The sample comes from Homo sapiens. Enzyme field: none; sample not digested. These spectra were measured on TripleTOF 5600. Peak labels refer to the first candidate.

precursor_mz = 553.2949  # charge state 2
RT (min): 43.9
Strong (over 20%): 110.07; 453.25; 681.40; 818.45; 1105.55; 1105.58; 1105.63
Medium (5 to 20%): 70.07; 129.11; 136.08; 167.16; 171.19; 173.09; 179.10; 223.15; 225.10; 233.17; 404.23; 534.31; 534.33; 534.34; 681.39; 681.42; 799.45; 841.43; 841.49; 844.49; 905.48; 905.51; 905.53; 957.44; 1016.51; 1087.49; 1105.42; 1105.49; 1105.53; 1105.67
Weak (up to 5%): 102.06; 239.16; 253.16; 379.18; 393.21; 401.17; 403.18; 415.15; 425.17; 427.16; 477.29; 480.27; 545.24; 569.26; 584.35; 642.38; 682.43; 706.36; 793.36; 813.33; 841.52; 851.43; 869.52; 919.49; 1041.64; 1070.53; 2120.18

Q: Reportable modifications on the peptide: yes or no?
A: No.

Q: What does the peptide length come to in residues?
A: A total of 9 residues.

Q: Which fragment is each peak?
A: 110.07 [imm. H], 173.09 [a2], 404.23 [y3-NH3], 425.17 [b4], 453.25 [y7++], 534.34 [y4], 681.40 [y5], 818.45 [y6], 841.43 [b7], 905.51 [y7], 1105.58 [prec]

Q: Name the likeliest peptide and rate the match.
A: AESHFLRVF (good)

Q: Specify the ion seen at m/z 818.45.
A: You are looking at y6 at m/z 818.45, which corresponds to the last 6 residues (HFLRVF), charge 1+.